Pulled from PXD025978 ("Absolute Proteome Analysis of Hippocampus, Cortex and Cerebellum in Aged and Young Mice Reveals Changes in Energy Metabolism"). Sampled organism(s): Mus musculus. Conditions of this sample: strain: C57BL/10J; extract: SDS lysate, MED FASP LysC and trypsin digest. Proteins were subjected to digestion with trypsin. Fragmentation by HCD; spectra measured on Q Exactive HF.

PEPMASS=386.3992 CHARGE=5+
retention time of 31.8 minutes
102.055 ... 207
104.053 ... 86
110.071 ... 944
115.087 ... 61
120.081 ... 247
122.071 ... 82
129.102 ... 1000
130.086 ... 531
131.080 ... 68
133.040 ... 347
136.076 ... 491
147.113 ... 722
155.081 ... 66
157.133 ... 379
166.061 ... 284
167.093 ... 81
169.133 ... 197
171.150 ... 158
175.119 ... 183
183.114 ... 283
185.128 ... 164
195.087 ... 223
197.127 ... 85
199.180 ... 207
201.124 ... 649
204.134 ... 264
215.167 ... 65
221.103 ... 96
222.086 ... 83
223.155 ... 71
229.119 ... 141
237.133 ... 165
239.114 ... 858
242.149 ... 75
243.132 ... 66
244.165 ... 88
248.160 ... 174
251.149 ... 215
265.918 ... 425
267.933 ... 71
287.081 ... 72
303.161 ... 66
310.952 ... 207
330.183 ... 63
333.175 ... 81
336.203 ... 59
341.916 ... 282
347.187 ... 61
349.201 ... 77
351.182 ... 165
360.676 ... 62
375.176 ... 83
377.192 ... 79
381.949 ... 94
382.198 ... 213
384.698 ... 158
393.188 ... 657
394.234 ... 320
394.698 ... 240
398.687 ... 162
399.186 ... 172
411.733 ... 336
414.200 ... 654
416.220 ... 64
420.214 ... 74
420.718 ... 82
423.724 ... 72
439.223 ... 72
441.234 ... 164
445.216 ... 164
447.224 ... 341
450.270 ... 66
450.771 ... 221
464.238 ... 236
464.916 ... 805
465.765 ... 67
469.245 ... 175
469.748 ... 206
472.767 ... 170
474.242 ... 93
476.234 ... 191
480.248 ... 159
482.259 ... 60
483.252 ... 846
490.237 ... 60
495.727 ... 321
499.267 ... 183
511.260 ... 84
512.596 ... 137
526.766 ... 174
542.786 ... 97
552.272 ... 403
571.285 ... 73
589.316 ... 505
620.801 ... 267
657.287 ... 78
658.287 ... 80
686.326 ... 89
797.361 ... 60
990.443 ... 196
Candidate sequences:
1) THPGPVVHLSDSPRDEGK (near certain, 99%)
Modified residues: none
Elemental formula: C82H130N26O28
Monoisotopic mass: 1926.9548 Da
Precursor mass error: +2.5 ppm
Share of listed intensity explained: 41%
Protein's organism: Mus musculus
Neutral mass: 1926.960 Da
Order taken from the database: T1-H2, P3-G4, S10-D11, P13-D15
What each peak is: 147.113 (y1) | 204.134 (y2) | 333.175 (y3) | 167.093 (y3^2) | 351.182 (y6^2) | 394.698 (y7^2) | 990.443 (y9) | 495.727 (y9^2) | 552.272 (y10^2) | 620.801 (y11^2) | 414.200 (y11^3) | 447.224 (y12^3) | 480.248 (y13^3) | 512.596 (y14^3) | 239.114 (b2) | 393.188 (b4) | 490.237 (b5) | 589.316 (b6) | 129.102 (y1-H2O) | 130.086 (y1-NH3) | 221.103 (b2-H2O) | 375.176 (b4-H2O) | 336.203 (int VVH) | 450.270 (int PGPVV) | 102.055 (imm. E) | 110.071 (imm. H)